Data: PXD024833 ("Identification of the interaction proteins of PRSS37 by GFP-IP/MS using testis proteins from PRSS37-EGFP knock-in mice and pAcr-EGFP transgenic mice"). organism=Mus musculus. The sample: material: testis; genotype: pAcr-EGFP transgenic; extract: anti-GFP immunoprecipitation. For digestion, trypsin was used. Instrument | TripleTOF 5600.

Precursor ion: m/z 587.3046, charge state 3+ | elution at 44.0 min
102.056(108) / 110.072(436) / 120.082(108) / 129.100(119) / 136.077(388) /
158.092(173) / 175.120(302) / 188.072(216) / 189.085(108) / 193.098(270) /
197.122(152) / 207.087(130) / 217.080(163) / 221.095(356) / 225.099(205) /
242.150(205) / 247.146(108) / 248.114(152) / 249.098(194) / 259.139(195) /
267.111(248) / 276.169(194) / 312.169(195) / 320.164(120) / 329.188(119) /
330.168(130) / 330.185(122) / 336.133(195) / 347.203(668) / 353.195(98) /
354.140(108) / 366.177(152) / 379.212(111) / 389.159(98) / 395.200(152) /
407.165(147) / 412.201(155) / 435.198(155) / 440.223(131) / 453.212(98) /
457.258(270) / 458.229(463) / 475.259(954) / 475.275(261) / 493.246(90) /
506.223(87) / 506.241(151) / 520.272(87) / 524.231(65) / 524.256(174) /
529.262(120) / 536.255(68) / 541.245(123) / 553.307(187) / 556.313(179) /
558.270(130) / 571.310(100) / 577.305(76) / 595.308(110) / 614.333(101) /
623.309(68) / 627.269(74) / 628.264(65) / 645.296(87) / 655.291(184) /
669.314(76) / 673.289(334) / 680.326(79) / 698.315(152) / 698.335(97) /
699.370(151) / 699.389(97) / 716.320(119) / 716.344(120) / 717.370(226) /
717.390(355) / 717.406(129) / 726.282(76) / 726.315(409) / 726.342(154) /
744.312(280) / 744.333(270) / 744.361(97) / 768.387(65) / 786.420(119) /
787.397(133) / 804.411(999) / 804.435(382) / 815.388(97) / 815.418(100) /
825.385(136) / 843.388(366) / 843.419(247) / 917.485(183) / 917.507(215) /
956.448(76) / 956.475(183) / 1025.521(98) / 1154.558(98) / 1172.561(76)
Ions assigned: y7 804.411; y4 475.259; y3 347.203; y4-NH3 458.229; immonium H 110.072; b7-H2O 726.315; immonium Y 136.077; b8 843.388; b2 221.095; y6 717.390; b6 673.289; y1 175.120; y4-H2O 457.258; b7 744.333; a2 193.098; internal EH 267.111; y15-NH3²⁺ 843.419; y8 917.507; internal LQ 242.150; internal HS 225.099; internal EHS-H2O 336.133; y2-NH3 259.139; internal EH-H2O 249.098; y2 276.169; b6-H2O 655.291; b9 956.475; y1-NH3 158.092; internal SE 217.080; internal VEH 366.177; y6-H2O 699.370; b8-H2O 825.385; y7-NH3 787.397; internal LSE 330.168; internal HS-H2O 207.087; b3 320.164; y3-H2O 329.188; y7-H2O 786.420; immonium E 102.056; internal SE-CO 189.085; internal EHS 354.140; y5-NH3 571.310; b11-H2O 1154.558; internal VEHS 453.212; b10-H2O 1025.521; a6 645.296; b11 1172.561
Putative peptide: GYVEHSAVLSELQATR
Confidence in the match: 0.99
Mods: none | Precursor error: +1.1 ppm | Explained intensity: 62% | Bonds covered: 12 of 15 | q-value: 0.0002 | Residues whose order the peaks leave open: G1-Y2, E4-S6